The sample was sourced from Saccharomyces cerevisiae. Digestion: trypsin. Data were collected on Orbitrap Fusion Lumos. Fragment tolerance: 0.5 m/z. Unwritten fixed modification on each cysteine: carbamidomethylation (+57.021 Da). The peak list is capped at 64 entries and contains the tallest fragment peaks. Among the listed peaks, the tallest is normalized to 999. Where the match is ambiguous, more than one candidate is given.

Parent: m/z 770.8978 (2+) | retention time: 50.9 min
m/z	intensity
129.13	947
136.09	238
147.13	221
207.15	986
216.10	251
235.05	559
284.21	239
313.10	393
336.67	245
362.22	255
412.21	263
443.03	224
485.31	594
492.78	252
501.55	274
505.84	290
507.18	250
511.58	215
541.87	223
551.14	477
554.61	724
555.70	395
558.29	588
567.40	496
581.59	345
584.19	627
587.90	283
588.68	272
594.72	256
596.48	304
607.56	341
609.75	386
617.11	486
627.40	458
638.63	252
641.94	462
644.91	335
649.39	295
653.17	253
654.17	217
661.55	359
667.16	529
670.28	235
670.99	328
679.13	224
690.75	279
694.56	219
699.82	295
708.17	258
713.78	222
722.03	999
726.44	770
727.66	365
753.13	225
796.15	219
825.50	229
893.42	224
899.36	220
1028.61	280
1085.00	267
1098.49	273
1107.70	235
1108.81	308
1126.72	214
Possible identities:
1. SFTPSKS(ph)PAPVSKK (85%)
2. SFTPS(ph)KSPAPVSKK (5%)
3. SFT(ph)PSKSPAPVSKK (5%)
The peaks do not settle the modification site.
Modifications: phosphorylation on S7
Formula: C66H110N17O23P
Matched intensity: 32%
Source protein: Actin-binding protein (ABP1, P15891)
Protein positions: 163-176
Neutral mass: 1539.781 Da
Order not shown by the fragments: S1-F2, T3-P4, P8-A9, P10-V11, S12-K13
Peak annotations under the best match: y_1 147.13, y_3 362.22, y_5 558.29, y_7 726.44, y_8 893.42, y_9++ 511.58, y_10 1108.81, b_2 235.05, y_1-H2O 129.13, y_10-H3PO4++ 505.84, y_11-H3PO4 1107.70, a_2 207.15, y_11-H3PO4++ or y_10++ 554.61, p-H3PO4++ 722.03